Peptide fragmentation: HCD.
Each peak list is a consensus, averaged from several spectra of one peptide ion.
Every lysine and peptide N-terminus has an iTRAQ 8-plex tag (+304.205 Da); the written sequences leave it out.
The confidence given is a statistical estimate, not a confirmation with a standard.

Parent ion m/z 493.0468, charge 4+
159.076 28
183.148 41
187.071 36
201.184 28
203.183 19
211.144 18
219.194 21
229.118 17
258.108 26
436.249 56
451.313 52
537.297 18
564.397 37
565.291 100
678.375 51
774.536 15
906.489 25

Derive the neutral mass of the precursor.
Result 1968.158 Da; calc: (m/z − 1.00728) × 4.

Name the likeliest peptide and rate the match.
MELIDAAFPLLK - 0.99

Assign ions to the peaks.
internal DA-CO at 159.08 | internal PL-CO at 183.15 | internal DA at 187.07 | internal PL at 211.14 | internal ID at 229.12 | internal DAA at 258.11 | b1+ at 436.25 | y1+ at 451.31 | a2+ at 537.30 | y2+ at 564.40 | b2+ at 565.29 | b3+ at 678.38 | y4+ at 774.54 | b5+ at 906.49